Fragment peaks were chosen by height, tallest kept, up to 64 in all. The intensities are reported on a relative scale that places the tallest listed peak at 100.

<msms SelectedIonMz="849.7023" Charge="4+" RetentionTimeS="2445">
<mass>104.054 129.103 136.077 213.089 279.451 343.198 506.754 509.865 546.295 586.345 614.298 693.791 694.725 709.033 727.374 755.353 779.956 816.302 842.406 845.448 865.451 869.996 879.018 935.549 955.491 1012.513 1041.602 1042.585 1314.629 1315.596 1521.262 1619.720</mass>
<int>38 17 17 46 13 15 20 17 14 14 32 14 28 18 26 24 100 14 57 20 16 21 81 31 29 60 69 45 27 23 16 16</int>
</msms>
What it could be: {"RNEDVIDLGMGNPDLPTPPHIVEKLVEAAQK": "90%"}
Calculated mass: 3394.7555 Da | Protein match: Aminotransferase (C3Y92_13280, A0A4P6HN30) | Observed mass: 3394.780 Da | Stretches of unproven order: R1-N2, E3-V5, M10-N12, P13-D14, P16-T17, P18-V26, E27-K31
Peak labels:
immonium M	104.054
y1-18	129.103
b2^2+	136.077
internal-PD	213.089
b9^2+	506.754
y5	546.295
y16^3+	586.345
b5	614.298
y19^3+	694.725
b6	727.374
b14-17^2+	755.353
y14^2+	779.956
b7	842.406
precursor-17^4+	845.448
y16-18^2+	869.996
y16^2+	879.018
y17^2+	935.549
b8	955.491
b9	1012.513
y19^2+	1041.602
b12	1314.629

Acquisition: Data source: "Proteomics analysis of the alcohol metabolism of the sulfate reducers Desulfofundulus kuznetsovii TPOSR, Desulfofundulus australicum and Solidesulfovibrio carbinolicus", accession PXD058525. The sample: material: cells; genotype: wild type; treatment: electron donor: ethanol; dose: 20 mM; medium: sulfate basal medium with cobalt and vitamin B12; time: mid-exponential phase. The peptides come from proteins digested with trypsin. Mass spectrometer: Orbitrap Exploris 480. Fragmentation method: HCD.